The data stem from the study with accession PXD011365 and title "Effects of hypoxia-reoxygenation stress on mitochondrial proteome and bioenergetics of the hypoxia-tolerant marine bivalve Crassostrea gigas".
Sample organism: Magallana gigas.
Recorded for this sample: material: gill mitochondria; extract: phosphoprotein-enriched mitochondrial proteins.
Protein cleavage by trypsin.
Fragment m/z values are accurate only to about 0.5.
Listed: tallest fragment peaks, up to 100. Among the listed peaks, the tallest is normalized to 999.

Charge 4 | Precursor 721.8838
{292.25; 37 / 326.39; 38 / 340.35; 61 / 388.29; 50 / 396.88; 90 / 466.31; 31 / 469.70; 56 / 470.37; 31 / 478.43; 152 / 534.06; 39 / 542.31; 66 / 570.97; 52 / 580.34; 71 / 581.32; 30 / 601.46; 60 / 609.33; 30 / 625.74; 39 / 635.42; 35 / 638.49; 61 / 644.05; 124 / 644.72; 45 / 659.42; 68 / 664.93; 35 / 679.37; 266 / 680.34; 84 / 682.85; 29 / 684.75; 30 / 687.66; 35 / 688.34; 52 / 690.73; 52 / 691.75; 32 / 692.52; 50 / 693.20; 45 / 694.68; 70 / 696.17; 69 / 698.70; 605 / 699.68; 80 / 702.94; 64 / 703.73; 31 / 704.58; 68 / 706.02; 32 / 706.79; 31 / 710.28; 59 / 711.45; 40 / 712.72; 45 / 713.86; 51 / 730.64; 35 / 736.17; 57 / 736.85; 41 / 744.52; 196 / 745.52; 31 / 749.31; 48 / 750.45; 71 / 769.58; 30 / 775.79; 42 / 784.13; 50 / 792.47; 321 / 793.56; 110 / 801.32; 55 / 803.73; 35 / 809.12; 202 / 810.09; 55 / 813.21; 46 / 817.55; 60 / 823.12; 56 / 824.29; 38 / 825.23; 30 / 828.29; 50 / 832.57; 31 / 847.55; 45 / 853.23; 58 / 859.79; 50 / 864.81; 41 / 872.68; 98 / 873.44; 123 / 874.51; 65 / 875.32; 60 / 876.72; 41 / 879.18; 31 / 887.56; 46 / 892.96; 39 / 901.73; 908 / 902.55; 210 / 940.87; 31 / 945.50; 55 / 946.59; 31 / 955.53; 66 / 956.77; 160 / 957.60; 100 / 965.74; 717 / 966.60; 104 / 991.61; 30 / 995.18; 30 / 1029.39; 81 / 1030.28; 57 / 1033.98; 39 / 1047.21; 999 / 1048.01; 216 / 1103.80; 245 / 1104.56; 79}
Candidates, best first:
  SHLQNVLYQGQEVASVIAEDTLKDVK [confident]
Mods: none; Monoisotopic mass: 2883.4978 Da; Error: +2.9 ppm; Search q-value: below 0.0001; Neutral mass: 2883.506 Da
Assigned peaks: 396.88 b7++; 466.31 b4; 478.43 b8++; 580.34 b5; 581.32 b5 13C; 644.05 y18+++; 679.37 b6; 680.34 b6 13C; 698.70 y19+++; 744.52 y14++; 792.47 b7; 793.56 b7 13C; 809.12 y15++; 873.44 y16++; 901.73 y17++; 955.53 b8; 956.77 y18-H2O++; 965.74 y18++; 1047.21 y19++; 1103.80 y20++